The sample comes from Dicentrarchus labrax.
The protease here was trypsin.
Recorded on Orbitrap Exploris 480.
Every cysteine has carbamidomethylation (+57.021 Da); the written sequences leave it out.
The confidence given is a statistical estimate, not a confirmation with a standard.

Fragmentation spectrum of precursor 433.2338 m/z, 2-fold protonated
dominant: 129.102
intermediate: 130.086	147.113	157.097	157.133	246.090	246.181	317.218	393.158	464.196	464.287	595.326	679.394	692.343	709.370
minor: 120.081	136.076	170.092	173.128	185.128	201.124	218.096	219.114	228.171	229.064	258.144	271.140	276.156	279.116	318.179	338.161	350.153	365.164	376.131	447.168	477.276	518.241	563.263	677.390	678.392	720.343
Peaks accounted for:
- y1+ +K, 147.113
- y2+ +V, 246.181
- y3+ +A, 317.218
- y4+ +F, 464.287
- y5+ +M, 595.326
- y6+ +N, 709.370
- b2+ +GV, 157.097
- b3+ +N, 271.140
- y1-NH3+, 130.086
- y2-H2O+, 228.171
- y6-NH3+, 692.343
- a2+, 129.102
- NM-CO internal, 218.096
- FA internal, 219.114
- NM internal, 246.090
- MF internal, 279.116
- FAV internal, 318.179
- MFA internal, 350.153
- NMF internal, 393.158
- NMFA internal, 464.196
- imm F, 120.081
Best candidate: GVNMFAVK, very strong, 99%
Mods: none
Theoretical neutral mass: 864.4528 Da
Error: +0.3 ppm
Share of listed intensity explained: 83%
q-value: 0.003
Residues whose order the peaks leave open: G1-V2